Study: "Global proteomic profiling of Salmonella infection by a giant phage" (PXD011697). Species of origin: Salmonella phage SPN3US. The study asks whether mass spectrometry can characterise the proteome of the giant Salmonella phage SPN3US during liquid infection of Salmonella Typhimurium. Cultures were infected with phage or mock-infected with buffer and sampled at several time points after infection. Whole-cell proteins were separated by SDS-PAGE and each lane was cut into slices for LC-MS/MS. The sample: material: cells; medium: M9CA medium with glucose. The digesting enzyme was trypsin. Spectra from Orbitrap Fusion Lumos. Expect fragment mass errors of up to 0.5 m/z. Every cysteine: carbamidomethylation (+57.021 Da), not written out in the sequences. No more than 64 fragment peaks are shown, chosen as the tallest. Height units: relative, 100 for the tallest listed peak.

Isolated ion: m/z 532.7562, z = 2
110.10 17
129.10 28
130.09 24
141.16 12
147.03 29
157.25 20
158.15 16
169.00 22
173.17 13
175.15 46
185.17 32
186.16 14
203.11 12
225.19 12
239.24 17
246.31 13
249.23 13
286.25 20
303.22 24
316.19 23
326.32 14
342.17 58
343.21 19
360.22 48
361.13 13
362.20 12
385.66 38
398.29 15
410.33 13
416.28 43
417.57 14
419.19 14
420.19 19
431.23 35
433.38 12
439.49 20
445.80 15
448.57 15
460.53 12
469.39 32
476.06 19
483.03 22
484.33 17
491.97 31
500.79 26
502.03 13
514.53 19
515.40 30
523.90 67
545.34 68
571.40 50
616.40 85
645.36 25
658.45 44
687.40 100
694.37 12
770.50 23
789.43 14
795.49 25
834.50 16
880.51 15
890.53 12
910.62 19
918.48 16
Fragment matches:
175.15  y1 +R
303.22  y2 +Q
416.28  y3 +L
545.34  y4 +E
616.40  y5 +A
687.40  y6 +A
834.50  y7 +M(+15.99)
890.53  b8
398.29  y3-H2O
918.48  y8-NH3
360.22  b3-H2O
431.23  b4-H2O
203.11  a2
523.90  parent-H2O++
361.13  b3-H2O 13C
Putative peptide: ETM(+15.99)AAELQR
Match probability: 99%
Mods: oxidation on M3 | Elemental formula: C42H73N13O17S | Theoretical neutral mass: 1063.4968 Da | Share of listed intensity explained: 37% | Order taken from the database: E1-T2